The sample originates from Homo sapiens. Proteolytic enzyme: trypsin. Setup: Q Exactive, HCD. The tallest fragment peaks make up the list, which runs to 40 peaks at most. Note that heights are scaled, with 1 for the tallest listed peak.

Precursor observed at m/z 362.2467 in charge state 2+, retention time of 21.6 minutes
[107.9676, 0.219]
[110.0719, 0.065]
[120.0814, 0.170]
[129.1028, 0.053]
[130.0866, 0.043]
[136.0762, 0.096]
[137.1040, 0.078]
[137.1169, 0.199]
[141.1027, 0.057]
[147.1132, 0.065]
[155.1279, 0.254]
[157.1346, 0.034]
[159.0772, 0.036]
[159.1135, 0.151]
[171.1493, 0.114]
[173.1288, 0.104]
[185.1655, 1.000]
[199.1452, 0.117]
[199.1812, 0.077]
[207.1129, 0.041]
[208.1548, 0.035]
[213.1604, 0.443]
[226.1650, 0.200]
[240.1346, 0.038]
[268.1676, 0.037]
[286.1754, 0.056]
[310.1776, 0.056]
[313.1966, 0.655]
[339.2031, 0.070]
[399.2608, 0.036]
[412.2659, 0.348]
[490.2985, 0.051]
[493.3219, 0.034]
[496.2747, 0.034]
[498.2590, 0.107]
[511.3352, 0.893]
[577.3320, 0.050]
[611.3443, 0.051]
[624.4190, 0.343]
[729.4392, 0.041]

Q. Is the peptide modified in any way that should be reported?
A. Yes. Modification list: a heavy SILAC label on K7.

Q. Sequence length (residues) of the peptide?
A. Peptide length = 7 residues.

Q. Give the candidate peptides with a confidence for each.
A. VLVVSAK(+8), confident

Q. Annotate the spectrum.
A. 185.1655 [a2] | 511.3352 [y5] | 313.1966 [y3] | 213.1604 [b2] | 412.2659 [y4] | 624.4190 [y6] | 155.1279 [y1] | 226.1650 [y2] | 137.1169 [y1-18] | 199.1452 [int. VV] | 171.1493 [int. VV-28] | 286.1754 [int. VVS] | 268.1676 [int. VVS-18] | 399.2608 [int. LVVS] | 159.0772 [int. SA] | 208.1548 [y2-18] | 493.3219 [y5-18]